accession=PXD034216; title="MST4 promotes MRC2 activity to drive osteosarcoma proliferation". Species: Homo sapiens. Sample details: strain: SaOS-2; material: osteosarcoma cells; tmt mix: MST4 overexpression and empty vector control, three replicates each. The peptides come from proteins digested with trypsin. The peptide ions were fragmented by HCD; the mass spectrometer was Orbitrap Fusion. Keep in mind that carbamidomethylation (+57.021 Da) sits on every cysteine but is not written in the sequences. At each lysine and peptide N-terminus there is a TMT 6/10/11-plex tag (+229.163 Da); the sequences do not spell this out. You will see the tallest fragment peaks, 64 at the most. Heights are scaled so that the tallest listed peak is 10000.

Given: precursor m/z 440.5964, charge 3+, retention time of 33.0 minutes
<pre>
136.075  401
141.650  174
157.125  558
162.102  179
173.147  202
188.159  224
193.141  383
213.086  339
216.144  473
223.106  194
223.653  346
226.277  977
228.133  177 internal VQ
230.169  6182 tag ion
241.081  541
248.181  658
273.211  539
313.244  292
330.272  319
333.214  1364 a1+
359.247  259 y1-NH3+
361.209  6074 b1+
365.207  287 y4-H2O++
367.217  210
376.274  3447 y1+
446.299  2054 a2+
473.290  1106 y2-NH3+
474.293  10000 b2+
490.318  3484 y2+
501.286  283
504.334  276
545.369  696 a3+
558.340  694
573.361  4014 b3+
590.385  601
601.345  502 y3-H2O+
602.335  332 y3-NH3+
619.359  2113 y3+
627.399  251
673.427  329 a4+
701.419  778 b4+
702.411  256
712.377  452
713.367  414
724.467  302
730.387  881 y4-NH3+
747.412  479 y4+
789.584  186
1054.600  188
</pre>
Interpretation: MIVQENK (confident)
Elemental formula: C52[13C]8H104N12[15N]2O16S
Error: -0.8 ppm
Bonds covered: 6 of 6
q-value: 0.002
Source protein: Armadillo repeat-containing protein 6 (ARMC6, Q6NXE6)
Position in protein: 268-274
Measured neutral mass: 1318.767 Da